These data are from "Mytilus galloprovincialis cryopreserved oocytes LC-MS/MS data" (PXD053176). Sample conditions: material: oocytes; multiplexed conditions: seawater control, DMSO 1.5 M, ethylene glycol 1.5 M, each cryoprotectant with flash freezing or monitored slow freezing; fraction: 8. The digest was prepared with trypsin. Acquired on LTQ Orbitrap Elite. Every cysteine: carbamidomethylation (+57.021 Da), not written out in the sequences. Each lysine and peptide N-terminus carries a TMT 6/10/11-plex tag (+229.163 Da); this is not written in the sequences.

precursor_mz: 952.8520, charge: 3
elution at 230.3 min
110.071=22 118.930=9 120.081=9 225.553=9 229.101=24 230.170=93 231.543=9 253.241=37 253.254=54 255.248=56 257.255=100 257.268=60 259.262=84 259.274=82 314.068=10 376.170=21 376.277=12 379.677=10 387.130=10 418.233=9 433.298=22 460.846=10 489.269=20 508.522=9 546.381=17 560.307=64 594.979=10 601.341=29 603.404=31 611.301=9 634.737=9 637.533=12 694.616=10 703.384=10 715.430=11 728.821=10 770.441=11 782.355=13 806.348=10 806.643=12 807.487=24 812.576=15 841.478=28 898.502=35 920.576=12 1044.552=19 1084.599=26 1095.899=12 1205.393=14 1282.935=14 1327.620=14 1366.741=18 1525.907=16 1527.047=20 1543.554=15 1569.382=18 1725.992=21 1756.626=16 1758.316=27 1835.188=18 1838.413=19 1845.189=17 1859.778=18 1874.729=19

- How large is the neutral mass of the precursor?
  Take the m/z, subtract 1.00728, multiply what remains by 3, and you get 2855.534 Da.

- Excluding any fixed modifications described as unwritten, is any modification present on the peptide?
  No, there is none to report.

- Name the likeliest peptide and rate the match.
  GMAAPLAGVSPMFAVCFLGFGIGK
Confidence: high, 90%

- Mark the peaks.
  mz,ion
376.277,y1
433.298,y2
546.381,y3
603.404,y4
807.487,y6
920.576,y7
418.233,b2
489.269,b3
560.307,b4
770.441,b6
841.478,b7
898.502,b8
1084.599,b10
376.170,internal PMF
120.081,imm. F
230.170,tag ion

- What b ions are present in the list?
  b2, b3, b4, b6, b7, b8 and b10.

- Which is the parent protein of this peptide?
  Solute carrier family 25 (Mitochondrial carnitine/acylcarnitine transporter), member 20/29 (MGAL_10B029202, A0A8B6DIR2), residues 71 to 94.

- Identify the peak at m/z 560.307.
  Ion: b4. m/z: 560.307. Corresponds to the first 4 residues (GMAA), charge 1+.

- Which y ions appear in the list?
  y1, y2, y3, y4, y6 and y7.